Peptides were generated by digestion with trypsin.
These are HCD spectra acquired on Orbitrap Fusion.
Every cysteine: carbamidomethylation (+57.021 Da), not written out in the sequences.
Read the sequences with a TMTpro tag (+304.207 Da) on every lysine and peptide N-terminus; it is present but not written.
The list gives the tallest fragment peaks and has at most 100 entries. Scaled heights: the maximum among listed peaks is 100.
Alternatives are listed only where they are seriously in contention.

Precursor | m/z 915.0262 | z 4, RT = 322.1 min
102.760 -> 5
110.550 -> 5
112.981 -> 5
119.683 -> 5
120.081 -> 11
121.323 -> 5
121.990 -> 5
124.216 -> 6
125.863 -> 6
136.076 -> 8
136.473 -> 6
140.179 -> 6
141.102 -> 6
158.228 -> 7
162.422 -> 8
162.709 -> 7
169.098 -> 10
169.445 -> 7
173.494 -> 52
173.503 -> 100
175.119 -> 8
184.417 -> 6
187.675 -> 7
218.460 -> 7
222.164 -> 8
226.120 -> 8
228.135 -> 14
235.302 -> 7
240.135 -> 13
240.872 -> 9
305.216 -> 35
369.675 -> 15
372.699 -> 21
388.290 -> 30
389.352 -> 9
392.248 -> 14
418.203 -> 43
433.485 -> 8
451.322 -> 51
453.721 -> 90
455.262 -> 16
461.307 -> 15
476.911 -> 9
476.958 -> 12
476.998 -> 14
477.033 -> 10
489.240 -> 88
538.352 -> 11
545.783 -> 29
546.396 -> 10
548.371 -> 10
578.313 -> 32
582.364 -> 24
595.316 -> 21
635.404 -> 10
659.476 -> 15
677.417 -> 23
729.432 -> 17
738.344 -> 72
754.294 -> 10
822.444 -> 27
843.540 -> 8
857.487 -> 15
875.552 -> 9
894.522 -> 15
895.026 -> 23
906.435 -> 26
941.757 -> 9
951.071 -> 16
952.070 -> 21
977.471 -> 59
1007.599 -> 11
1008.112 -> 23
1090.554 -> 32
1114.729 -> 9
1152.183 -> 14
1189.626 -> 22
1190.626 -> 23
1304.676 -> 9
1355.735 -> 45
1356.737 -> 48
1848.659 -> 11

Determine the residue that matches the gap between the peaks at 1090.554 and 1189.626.
Gap 99.072: valine (V), residue mass 99.068.

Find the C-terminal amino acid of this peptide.
K (lysine).

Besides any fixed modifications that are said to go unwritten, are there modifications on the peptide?
Nope.

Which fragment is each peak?
451.322 = y1 +K | 582.364 = y2 +M | 729.432 = y3 +F | 857.487 = y4 +Q | 1355.735 = y9 | 894.522 = y10++ +K | 951.071 = y11++ +L | 1007.599 = y12++ +L | 392.248 = b1 +S | 578.313 = b3 +GE | 738.344 = b4 +C | 906.435 = b6 +PA | 977.471 = b7 +A | 1090.554 = b8 +L | 1189.626 = b9 +V | 228.135 = GGI internal | 240.135 = PAA internal | 659.476 = LLK internal | 120.081 = imm F | 305.216 = intact tag | 895.026 = y10++ M+1 | 1190.626 = b9 M+1 | 1356.737 = y9 M+1

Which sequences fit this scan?
1. SGECPAALVGGINLLLKPNTSVQFMK [99%]

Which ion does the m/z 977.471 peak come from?
m/z 977.471 represents b7, namely the first 7 residues (SGECPAA), charge 1+.

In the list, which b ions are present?
b1, b3, b4, b6, b7, b8 and b9.

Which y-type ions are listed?
y1, y2, y3, y4, y9, y10, y11 and y12.